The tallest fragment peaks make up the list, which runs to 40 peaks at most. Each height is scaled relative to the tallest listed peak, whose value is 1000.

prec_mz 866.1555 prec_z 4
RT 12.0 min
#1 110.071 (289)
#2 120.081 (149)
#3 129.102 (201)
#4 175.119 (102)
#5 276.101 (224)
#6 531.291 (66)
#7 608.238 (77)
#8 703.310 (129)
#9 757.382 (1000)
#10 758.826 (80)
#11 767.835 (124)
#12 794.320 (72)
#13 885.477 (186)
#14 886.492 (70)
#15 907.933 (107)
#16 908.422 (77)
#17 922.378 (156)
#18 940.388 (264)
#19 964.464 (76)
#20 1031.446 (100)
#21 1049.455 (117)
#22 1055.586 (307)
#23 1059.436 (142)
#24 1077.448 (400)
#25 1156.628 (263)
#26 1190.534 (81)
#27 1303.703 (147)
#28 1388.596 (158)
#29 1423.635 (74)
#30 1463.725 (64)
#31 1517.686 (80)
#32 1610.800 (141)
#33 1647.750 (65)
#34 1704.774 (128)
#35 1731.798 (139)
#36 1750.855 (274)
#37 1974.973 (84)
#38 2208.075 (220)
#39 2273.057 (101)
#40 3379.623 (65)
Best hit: EGSTHNWQHITDQIGM(ox)FC(cam)FTGLKPEQVER [very strong]
Elemental formula: C150H225N43O48S2
Monoisotopic mass: 3460.5929 Da
Precursor error: +0.0 ppm
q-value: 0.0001
Observed mass: 3460.593 Da
Fragment annotation:
757.382  y6
1077.448  b9
1055.586  y9
110.071  immonium H
1750.855  y15-CH4SO
940.388  b8
1156.628  y10
2208.075  y19-CH4SO
885.477  y7
1388.596  b12-H2O
922.378  b8-H2O
120.081  immonium F
1303.703  y11
1059.436  b9-H2O
1610.800  y13
1704.774  b15
767.835  b13(2+)
1049.455  a9
907.933  y15(2+)
175.119  y1
1190.534  b10
758.826  b13-H2O(2+)
608.238  b6-H2O
964.464  y16(2+)
794.320  b7-H2O
531.291  y4
1647.750  b14
1463.725  y12

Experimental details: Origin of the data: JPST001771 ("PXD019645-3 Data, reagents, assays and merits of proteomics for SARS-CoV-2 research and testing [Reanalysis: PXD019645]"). Sample conditions: material: cells. Enzyme: trypsin. Instrument used: Orbitrap Fusion Lumos.